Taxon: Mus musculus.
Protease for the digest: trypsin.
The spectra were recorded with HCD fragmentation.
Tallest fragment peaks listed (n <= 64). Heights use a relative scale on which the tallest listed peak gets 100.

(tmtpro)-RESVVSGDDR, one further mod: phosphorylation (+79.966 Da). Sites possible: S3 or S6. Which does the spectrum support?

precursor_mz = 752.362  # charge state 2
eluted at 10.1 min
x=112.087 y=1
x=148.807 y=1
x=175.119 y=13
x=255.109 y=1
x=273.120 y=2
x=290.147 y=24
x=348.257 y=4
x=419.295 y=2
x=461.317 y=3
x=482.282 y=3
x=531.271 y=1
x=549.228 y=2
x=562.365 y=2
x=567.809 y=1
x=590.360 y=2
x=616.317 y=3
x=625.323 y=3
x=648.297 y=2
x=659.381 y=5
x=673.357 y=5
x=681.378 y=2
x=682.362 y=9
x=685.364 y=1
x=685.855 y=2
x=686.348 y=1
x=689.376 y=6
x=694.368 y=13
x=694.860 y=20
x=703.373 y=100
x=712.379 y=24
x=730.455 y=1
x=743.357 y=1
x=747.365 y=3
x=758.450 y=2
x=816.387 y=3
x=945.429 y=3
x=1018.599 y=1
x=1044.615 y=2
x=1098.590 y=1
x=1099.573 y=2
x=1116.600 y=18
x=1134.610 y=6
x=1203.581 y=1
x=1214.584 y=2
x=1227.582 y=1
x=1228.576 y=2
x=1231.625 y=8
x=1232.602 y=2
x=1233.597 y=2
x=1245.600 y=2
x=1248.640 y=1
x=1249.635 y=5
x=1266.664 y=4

A fit to y5 at 549.228, y6 at 648.297 and y7 at 747.365 is obtained with S3 and not with S6. The modification sits at S3, so the peptide is (tmtpro)-RES(ph)VVSGDDR.

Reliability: confident
Marked peaks: [(175.119, "y1"), (290.147, "y2"), (549.228, "y5"), (648.297, "y6"), (747.365, "y7"), (461.317, "b1"), (590.360, "b2"), (1214.584, "b8"), (273.120, "y2-NH3"), (816.387, "y8-H3PO4"), (945.429, "y9-H3PO4"), (659.381, "b3-H3PO4"), (758.450, "b4-H3PO4"), (1116.600, "b8-H3PO4"), (1231.625, "b9-H3PO4"), (616.317, "b9-H3PO4²⁺"), (562.365, "a2"), (703.373, "p-H3PO4²⁺"), (743.357, "p-H2O²⁺"), (112.087, "immonium R-NH3")]